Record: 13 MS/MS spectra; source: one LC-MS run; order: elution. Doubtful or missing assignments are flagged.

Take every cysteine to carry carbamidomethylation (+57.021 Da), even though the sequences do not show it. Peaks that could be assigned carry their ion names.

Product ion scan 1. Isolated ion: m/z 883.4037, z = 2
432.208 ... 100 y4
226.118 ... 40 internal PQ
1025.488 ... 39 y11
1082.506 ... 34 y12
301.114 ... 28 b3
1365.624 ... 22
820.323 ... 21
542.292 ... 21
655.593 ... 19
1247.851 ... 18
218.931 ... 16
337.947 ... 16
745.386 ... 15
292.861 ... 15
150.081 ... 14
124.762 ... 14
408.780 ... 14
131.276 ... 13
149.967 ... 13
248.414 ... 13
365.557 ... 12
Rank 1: NGETGPQGPP(ox)GPTGAP(ox)GDK (0.35)
Observed mass: 1764.793 Da

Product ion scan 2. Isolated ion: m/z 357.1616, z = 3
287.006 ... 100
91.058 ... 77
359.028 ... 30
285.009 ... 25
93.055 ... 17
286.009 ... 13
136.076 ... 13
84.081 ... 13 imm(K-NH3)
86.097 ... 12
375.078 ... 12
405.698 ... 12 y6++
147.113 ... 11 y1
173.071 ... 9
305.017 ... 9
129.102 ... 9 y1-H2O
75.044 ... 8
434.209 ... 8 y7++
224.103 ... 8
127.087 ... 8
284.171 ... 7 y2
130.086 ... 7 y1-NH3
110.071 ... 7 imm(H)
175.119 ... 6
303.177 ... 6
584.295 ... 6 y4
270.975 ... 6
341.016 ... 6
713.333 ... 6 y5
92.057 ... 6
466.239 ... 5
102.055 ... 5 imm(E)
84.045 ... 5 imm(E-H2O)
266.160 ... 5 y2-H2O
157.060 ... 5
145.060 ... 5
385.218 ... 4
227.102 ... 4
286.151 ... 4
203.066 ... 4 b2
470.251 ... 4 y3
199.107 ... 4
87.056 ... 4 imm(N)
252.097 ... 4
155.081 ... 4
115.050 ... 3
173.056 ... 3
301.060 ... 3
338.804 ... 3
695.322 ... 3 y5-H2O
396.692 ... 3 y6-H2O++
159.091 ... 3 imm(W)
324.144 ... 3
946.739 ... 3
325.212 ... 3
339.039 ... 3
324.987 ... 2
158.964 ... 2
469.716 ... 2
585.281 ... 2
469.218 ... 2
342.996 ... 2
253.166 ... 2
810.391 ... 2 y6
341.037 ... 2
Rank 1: SN(deam)GPENWHK (0.90)
Bond coverage: 7 of 8; From protein: Carbonic anhydrase 2 (Ca2, P27139); Species: Rattus norvegicus; Observed mass: 1068.463 Da; Order taken from the database: S1-N2

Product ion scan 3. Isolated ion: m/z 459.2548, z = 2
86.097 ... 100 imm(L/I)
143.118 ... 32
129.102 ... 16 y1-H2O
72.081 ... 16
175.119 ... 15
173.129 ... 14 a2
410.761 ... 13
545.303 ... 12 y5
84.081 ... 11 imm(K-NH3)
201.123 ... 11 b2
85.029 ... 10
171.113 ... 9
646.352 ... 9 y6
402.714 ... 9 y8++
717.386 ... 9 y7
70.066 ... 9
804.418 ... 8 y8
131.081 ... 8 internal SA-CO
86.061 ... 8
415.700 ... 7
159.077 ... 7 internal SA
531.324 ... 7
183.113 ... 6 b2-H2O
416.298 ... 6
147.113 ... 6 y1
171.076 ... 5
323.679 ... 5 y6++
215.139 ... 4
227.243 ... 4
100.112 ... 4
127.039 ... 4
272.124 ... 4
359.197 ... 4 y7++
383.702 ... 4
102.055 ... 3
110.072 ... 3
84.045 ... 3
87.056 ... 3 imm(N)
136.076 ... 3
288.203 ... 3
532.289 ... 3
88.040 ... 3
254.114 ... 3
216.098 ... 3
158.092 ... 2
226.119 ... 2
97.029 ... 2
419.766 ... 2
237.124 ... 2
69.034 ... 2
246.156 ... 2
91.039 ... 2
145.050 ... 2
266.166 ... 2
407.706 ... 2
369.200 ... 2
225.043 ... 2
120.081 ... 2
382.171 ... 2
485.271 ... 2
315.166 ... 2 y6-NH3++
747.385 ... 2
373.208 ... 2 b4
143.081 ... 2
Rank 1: LSATKS(-h2o)SNK (0.40); else LSATKSS(-h2o)NK (0.40)
From protein: SH3 domain containing 19 (Sh3d19, A0A8I6A086); Species: Rattus norvegicus; Observed mass: 916.495 Da

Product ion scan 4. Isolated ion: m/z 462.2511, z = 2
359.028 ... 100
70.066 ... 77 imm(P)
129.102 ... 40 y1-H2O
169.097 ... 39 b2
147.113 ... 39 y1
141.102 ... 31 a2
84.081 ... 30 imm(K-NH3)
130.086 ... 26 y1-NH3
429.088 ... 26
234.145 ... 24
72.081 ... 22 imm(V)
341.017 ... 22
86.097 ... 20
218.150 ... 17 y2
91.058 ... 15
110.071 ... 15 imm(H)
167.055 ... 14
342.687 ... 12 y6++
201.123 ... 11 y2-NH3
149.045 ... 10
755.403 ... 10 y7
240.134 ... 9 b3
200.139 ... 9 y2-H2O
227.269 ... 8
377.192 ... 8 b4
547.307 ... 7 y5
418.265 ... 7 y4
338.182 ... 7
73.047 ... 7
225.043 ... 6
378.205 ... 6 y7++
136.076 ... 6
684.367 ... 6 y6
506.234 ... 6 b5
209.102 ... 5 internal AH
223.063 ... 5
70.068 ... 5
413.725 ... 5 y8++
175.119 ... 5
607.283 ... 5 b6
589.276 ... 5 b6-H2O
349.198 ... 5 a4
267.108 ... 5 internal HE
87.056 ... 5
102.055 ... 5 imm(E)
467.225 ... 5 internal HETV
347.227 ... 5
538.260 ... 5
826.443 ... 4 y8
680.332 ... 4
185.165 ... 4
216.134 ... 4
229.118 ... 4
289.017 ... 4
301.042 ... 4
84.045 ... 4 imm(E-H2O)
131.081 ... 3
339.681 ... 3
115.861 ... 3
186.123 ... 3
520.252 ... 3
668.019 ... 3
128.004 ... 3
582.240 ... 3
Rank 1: PAAHETVAK (0.99)
Bond coverage: 8 of 8; From protein: Hemopexin (Hpx, P20059); Species: Rattus norvegicus; Observed mass: 922.488 Da; Order taken from the database: none

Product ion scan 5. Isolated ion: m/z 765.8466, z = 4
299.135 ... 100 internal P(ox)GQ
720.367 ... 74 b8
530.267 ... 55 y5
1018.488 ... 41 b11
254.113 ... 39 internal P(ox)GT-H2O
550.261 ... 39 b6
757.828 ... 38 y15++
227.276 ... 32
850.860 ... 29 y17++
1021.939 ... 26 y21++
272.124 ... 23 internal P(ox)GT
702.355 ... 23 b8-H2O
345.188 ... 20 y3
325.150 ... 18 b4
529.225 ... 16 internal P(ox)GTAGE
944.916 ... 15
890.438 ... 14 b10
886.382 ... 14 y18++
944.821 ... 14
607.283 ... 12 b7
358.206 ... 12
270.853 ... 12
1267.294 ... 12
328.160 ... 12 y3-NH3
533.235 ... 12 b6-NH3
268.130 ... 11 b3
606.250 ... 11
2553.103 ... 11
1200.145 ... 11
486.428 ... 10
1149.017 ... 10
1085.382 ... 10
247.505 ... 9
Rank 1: GPP(ox)GPQGLP(ox)GQP(ox)GTAGEP(ox)GRDGNP(ox)GSDGQP(ox)GR (0.35)
Observed mass: 3059.357 Da

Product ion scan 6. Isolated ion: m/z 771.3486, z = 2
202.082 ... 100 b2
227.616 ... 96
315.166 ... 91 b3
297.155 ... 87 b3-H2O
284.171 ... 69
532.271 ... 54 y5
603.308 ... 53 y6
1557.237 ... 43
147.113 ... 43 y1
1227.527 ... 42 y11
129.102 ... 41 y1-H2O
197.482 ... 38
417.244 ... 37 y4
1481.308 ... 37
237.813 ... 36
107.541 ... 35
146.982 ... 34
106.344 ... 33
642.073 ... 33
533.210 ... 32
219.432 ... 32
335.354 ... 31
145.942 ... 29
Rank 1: NSIAYM(ox)DQAN(deam)GNVK (0.90)
Bond coverage: 6 of 13; From protein: Collagen alpha-1(III) chain (Col3a1, P13941); Species: Rattus norvegicus; Observed mass: 1540.683 Da; Order taken from the database: N1-S2, A4-Q8, G11-V13

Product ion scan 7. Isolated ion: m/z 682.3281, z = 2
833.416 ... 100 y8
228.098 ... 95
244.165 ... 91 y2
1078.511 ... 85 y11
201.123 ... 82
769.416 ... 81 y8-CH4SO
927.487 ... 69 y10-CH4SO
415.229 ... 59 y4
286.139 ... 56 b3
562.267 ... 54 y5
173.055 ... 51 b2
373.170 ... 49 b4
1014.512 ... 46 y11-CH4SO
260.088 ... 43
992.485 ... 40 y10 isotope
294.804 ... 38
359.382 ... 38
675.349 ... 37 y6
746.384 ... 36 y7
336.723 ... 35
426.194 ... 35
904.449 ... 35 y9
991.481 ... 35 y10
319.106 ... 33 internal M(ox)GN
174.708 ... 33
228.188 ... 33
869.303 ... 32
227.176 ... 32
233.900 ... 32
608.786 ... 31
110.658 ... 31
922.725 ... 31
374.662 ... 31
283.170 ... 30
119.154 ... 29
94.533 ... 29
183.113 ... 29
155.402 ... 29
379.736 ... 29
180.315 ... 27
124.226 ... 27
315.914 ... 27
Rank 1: GDLSSASAIM(ox)GNPK (0.99)
Bond coverage: 10 of 13; Observed mass: 1362.642 Da; Order taken from the database: G1-D2, G11-N12, P13-K14

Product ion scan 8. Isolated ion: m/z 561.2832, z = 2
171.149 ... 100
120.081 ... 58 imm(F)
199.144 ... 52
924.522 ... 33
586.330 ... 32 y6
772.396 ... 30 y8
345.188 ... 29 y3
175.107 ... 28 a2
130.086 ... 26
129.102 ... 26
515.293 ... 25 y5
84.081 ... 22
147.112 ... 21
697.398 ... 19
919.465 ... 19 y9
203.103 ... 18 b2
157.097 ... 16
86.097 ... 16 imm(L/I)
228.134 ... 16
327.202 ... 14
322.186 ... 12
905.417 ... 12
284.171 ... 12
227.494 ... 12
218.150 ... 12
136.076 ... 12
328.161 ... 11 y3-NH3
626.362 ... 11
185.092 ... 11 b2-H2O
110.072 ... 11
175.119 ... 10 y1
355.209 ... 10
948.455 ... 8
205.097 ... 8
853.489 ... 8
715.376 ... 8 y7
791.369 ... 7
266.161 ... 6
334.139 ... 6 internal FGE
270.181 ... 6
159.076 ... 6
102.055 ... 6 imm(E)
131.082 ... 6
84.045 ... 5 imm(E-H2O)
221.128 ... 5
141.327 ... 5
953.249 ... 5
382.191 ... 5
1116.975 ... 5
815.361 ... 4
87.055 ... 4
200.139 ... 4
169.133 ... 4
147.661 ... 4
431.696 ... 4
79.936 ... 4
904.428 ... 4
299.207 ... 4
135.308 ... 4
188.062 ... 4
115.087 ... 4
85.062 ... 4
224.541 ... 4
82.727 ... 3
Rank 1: TTFGEAGLP(ox)GR (0.75)
Observed mass: 1120.552 Da

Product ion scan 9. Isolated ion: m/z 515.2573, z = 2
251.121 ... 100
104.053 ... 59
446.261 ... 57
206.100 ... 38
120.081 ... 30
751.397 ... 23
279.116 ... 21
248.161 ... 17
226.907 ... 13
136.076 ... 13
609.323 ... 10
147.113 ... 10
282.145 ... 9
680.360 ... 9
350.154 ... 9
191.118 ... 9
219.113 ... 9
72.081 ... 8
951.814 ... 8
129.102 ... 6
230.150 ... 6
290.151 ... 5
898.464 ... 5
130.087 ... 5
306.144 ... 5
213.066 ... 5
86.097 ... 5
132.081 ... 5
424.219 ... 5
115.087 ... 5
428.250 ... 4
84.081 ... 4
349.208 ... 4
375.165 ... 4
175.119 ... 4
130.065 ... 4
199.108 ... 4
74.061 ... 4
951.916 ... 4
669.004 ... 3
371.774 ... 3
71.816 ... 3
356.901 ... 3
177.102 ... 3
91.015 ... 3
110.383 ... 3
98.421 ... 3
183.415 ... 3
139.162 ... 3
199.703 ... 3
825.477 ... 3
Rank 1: no confident match
Observed mass: 1028.500 Da

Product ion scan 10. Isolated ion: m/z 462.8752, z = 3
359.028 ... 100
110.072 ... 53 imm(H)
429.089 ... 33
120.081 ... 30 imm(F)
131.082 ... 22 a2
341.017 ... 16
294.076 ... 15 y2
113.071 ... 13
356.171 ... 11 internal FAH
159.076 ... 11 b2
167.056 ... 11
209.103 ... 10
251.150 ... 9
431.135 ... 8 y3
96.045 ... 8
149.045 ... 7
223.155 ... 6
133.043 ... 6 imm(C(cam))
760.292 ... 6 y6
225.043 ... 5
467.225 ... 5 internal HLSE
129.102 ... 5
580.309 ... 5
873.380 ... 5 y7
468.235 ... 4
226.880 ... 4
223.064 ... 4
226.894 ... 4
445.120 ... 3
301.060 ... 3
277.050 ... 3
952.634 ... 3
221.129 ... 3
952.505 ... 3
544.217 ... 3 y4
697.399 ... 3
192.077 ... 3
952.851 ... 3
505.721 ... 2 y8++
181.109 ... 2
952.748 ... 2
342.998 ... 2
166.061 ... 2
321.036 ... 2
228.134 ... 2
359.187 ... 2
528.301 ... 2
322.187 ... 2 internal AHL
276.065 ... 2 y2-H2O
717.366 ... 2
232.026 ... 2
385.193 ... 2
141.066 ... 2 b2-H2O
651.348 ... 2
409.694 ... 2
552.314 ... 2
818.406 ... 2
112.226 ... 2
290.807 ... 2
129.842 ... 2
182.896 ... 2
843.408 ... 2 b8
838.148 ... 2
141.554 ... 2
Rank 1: GTFAHLSELHCD (0.95)
Bond coverage: 7 of 11; Observed mass: 1385.604 Da; Order taken from the database: G1-T2, F3-A4, S7-E8, C11-D12

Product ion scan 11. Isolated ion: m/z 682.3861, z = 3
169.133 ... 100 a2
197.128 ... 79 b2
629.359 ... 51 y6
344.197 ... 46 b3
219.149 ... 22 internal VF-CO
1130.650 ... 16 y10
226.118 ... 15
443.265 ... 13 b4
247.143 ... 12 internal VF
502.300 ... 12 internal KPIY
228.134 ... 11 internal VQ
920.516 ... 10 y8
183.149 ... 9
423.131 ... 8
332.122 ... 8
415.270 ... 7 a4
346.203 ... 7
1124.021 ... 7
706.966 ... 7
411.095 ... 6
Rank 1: PVFVQTDKPIYKPGQTVK (0.90)
Bond coverage: 6 of 17; Observed mass: 2044.136 Da; Order taken from the database: P1-V2, Q5-K8, P9-I10, Y11-K12, P13-K18

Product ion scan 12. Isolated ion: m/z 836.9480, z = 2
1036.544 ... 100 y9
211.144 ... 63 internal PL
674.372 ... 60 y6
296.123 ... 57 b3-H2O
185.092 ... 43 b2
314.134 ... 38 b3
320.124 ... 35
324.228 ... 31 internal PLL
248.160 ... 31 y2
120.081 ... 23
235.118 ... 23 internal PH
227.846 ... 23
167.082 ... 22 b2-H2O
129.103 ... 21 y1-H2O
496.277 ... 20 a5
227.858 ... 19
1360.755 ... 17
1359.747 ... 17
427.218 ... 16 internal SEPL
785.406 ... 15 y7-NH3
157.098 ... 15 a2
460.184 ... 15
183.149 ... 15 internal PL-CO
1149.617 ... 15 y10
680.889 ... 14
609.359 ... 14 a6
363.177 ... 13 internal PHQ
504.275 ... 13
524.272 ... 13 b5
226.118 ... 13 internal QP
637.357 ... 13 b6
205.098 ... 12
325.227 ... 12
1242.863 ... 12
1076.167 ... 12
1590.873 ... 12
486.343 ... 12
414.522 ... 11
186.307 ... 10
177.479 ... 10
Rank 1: PSEPLLPHQPSLETK (0.90)
Bond coverage: 6 of 14; Observed mass: 1671.881 Da; Order taken from the database: P1-S2, P4-L5, P7-Q9, P10-E13, T14-K15

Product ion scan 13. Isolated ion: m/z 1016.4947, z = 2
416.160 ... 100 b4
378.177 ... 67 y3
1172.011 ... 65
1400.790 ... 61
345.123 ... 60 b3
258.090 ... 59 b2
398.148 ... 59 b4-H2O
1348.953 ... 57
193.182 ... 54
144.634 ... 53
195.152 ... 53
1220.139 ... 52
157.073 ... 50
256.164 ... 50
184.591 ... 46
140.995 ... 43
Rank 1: PCSALLQDDITQAIQCAK (0.60)
Observed mass: 2030.975 Da

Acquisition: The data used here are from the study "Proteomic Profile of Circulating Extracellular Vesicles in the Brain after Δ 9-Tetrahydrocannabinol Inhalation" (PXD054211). Species of origin: Rattus norvegicus. The study asks whether inhaled delta-9-tetrahydrocannabinol (THC) changes the protein cargo of extracellular vesicles circulating in rat cerebrospinal fluid. Male and female rats received acute (single 1 h session) or chronic (14 days) aerosolized THC or vehicle; CSF from 3 rats of the same sex and treatment was pooled per sample and EVs were analysed by label-free proteomics. Conditions of this sample: strain: Wistar; material: cerebrospinal fluid extracellular vesicles; extract: size-exclusion EV isolation, RIPA lysis, tryptic digest. Enzyme: trypsin. Instrument = Q Exactive HF-X.